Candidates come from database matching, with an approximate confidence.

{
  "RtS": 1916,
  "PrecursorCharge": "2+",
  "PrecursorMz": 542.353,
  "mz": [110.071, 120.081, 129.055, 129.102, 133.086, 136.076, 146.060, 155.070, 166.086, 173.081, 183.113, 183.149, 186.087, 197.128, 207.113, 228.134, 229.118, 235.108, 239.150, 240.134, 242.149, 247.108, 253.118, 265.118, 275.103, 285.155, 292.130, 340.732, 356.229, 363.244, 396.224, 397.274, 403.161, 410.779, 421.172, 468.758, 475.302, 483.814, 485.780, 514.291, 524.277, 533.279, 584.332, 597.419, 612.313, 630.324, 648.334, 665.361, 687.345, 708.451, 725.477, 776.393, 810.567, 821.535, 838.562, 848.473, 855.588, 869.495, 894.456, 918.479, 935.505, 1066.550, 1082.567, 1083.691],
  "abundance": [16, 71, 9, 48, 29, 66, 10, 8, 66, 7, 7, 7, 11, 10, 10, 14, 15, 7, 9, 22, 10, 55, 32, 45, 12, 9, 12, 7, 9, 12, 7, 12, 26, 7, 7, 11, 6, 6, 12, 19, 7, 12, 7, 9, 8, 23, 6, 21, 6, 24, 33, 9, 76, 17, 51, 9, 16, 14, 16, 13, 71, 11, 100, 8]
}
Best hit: KRKLAQLQV 0.90
Modifications: none
Chemical formula: C48H90N16O12
Calculated mass: 1082.6924 Da
Bond coverage: 4 of 8
From protein: NF-kappa-B essential modulator (IKBKG, Q9Y6K9)
Protein positions: 224-232
Protein's organism: Homo sapiens
Peak labels: 228.134 -> y2-18, 229.118 -> y2-17, 363.244 -> b6^2+, 410.779 -> b7-18^2+, 475.302 -> b8-17^2+, 483.814 -> b8^2+, 597.419 -> b5, 708.451 -> b6-17, 725.477 -> b6, 810.567 -> a7, 821.535 -> b7-17, 838.562 -> b7

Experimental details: Organism(s): Homo sapiens. Sample conditions: material: lung tumor tissue; clinical group: non-small cell lung carcinoma; extract: MHC class I immunoprecipitation (W6/32), eluted peptides. There was no protease digestion in this experiment. Instrument of acquisition: orbitrap.